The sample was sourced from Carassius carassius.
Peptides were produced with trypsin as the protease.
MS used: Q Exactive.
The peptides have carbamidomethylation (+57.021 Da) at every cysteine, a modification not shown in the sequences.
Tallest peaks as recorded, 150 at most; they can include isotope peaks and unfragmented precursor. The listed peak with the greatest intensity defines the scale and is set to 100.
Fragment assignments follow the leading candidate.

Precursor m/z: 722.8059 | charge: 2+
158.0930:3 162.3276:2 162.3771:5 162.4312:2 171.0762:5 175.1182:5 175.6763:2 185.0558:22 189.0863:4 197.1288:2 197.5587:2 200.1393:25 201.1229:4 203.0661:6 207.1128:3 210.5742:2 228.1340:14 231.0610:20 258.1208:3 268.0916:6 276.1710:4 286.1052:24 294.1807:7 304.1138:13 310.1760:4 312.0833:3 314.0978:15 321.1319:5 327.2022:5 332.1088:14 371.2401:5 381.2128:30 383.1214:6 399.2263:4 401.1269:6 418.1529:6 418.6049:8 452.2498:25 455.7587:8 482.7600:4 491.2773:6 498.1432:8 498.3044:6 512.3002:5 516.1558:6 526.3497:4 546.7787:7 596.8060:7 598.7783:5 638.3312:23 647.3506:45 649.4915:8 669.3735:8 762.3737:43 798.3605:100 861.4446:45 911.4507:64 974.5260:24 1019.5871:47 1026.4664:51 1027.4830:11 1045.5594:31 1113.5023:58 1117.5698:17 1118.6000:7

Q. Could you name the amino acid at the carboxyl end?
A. K = lysine.

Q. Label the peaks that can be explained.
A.
294.1807,y(2)
381.2128,y(3)
452.2498,y(4)
638.3312,y(5)
798.3605,y(6)
911.4507,y(7)
1026.4664,y(8)
1113.5023,y(9)
231.0610,b(2)
332.1088,b(3)
276.1710,y(2)-H2O
598.7783,y(10)-H2O++
314.0978,b(3)-H2O
401.1269,b(4)-H2O
516.1558,b(5)-H2O
203.0661,a(2)
304.1138,a(3)
171.0762,internal TS-H2O
189.0863,internal TS
418.1529,internal CWA

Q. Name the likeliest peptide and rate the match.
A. DDTSDICWASFK
Posterior probability: 0.99

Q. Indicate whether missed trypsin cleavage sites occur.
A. Count: 0.